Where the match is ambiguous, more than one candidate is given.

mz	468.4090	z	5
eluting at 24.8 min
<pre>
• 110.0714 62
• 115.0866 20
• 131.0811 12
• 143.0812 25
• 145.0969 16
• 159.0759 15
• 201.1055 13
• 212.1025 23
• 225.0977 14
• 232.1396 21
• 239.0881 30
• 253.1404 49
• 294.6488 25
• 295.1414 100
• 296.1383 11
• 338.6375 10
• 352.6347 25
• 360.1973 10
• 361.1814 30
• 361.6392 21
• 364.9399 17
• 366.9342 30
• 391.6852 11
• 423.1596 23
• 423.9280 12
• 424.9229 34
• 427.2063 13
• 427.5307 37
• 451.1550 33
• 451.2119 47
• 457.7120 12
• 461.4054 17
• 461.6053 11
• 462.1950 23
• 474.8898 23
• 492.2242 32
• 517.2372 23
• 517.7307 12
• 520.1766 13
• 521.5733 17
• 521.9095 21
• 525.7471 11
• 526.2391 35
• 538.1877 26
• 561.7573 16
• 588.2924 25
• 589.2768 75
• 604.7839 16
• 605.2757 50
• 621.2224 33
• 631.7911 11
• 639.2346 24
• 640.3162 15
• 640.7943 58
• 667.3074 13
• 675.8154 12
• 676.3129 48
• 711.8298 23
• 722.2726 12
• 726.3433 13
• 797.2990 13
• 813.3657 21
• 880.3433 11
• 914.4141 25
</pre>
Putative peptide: EDSHSTTGTAAASAHTSHPMQ(deam)GR (high)
Modifications: deamidation on Q21
Formula: C92H144N32O38S
Calculated mass: 2337.0040 Da
Precursor mass error: +2.0 ppm
Bond coverage: 13 of 22
Measured neutral mass: 2337.009 Da
Order not shown by the fragments: E1-T9, G22-R23
Identified fragments:
<pre>
• 110.0714 62 = H immonium
• 115.0866 20 = internal AA-CO
• 131.0811 12 = internal TG-CO
• 143.0812 25 = internal AA
• 145.0969 16 = none
• 159.0759 15 = internal TG
• 201.1055 13 = none
• 212.1025 23 = none
• 225.0977 14 = internal SH
• 232.1396 21 = y2
• 239.0881 30 = none
• 253.1404 49 = none
• 294.6488 25 = none
• 295.1414 100 = y5²⁺
• 296.1383 11 = none
• 338.6375 10 = none
• 352.6347 25 = none
• 360.1973 10 = none
• 361.1814 30 = y3
• 361.6392 21 = none
• 364.9399 17 = none
• 366.9342 30 = none
• 391.6852 11 = none
• 423.1596 23 = none
• 423.9280 12 = none
• 424.9229 34 = none
• 427.2063 13 = none
• 427.5307 37 = y12³⁺
• 451.1550 33 = b4-H2O
• 451.2119 47 = y13³⁺
• 457.7120 12 = y8²⁺
• 461.4054 17 = none
• 461.6053 11 = none
• 462.1950 23 = none
• 474.8898 23 = y14³⁺
• 492.2242 32 = y4
• 517.2372 23 = y9-H2O²⁺
• 517.7307 12 = y9-NH3²⁺
• 520.1766 13 = none
• 521.5733 17 = none
• 521.9095 21 = none
• 525.7471 11 = none
• 526.2391 35 = y9²⁺
• 538.1877 26 = b5-H2O
• 561.7573 16 = y10²⁺
• 588.2924 25 = none
• 589.2768 75 = y5
• 604.7839 16 = none
• 605.2757 50 = y11²⁺
• 621.2224 33 = none
• 631.7911 11 = y12-H2O²⁺
• 639.2346 24 = b6-H2O
• 640.3162 15 = none
• 640.7943 58 = y12²⁺
• 667.3074 13 = y13-H2O²⁺
• 675.8154 12 = none
• 676.3129 48 = y13²⁺
• 711.8298 23 = y14²⁺
• 722.2726 12 = none
• 726.3433 13 = y6
• 797.2990 13 = b8-H2O
• 813.3657 21 = y7
• 880.3433 11 = none
• 914.4141 25 = y8
</pre>

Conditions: The sample originates from Homo sapiens. Digestion of the proteins employed trypsin. MS2 fragmentation method: HCD.